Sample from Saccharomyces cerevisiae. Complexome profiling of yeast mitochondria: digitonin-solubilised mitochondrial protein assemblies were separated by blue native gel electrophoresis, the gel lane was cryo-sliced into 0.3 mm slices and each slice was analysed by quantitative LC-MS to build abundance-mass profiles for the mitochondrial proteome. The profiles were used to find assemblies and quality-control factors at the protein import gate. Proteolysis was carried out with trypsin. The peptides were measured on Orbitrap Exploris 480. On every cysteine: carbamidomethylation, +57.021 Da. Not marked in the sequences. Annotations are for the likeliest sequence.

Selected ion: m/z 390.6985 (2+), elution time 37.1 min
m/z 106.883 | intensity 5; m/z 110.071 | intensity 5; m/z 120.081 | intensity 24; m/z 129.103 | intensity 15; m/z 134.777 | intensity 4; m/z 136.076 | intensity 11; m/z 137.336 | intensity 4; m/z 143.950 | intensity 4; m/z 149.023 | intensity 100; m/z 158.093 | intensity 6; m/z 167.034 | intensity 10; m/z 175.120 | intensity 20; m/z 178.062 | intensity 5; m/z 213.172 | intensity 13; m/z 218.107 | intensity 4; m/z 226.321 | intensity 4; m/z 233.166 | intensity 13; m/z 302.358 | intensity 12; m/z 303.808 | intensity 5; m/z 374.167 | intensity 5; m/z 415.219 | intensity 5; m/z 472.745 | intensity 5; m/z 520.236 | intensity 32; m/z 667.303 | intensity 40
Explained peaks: 120.081 F immonium, 129.103 y1-H2O, 233.166 a2, 520.236 b5, 667.303 y6
Candidates, best first:
  IFSGDNK 0.85
Calculated mass: 779.3814 Da; Bond coverage: 2 of 6; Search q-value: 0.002; Protein: CCR4-NOT transcriptional complex subunit CAF120 (CAF120, P53836); Position in protein: 3-9; Observed mass: 779.382 Da; Order not fixed by the main ion series: F2-D5, N6-K7